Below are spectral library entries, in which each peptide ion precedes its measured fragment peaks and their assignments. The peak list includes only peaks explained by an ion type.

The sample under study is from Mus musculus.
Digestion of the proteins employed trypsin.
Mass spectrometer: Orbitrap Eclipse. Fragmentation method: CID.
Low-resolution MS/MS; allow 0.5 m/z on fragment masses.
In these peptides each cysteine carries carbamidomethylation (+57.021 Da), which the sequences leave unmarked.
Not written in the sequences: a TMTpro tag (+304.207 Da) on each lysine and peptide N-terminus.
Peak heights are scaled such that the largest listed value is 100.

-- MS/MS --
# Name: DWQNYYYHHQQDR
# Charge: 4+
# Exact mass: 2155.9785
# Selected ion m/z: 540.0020
#ProductMz,I(rel),annotation
303.8,14,b2²⁺
367.9,9,b3²⁺
418.3,9,y3
420.4,19,b1
421.4,3,b1+i
475.6,12,y10³⁺
492.5,16,y7²⁺
574.1,49,y8²⁺
606.4,18,b2
607.4,3,b2+i
623.5,8,b11³⁺
655.7,38,y9²⁺
712.8,100,y10²⁺
734.2,11,b3
735.3,4,b3+i
776.5,5,y11²⁺
848.3,8,b4
849.4,4,b4+i
Estimated confidence: confident, 99%

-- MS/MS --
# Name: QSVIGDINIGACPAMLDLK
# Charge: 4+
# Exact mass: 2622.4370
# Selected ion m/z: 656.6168
#ProductMz,I(rel),annotation
451.4,100,y1
509.6,37,b7²⁺
564.5,25,y2
565.6,7,y2+i
619.5,12,b3
622.9,76,b9²⁺
679.5,35,y3
680.5,12,y3+i
690.6,50,y10²⁺
792.6,10,y4
904.6,15,b6
905.4,7,b6+i
994.6,32,y6
1017.6,8,b7
Estimated confidence: confident, 99%

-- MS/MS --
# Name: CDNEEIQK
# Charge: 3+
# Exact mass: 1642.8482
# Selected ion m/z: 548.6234
#ProductMz,I(rel),annotation
290.2,24,y2²⁺
346.8,21,y3²⁺
411.3,6,y4²⁺
412.3,10,b4²⁺
451.5,75,y1
476.9,53,b5²⁺
561.4,4,y2-H2O
579.6,100,y2
597.4,11,b7²⁺
694.4,5,b3
823.5,12,b4
952.4,78,b5
953.4,15,b5+i
1065.5,16,b6
1066.5,4,b6+i
Estimated confidence: confident, 99%

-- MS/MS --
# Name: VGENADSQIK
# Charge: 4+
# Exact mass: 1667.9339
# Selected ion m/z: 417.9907
#ProductMz,I(rel),annotation
226.3,4,y1²⁺
282.8,17,y2²⁺
353.0,10,b4²⁺
388.4,22,b5²⁺
390.4,7,y4²⁺
404.4,19,b1
405.4,2,b1+i
445.9,12,b6²⁺
447.8,6,y5²⁺
451.4,100,y1
461.4,9,b2
483.4,9,y6²⁺
489.2,20,b7²⁺
540.6,24,y7²⁺
553.5,35,b8²⁺
564.6,15,y2
590.6,10,b3
704.5,5,b4
775.5,2,b5
890.5,4,b6
Estimated confidence: confident, 99%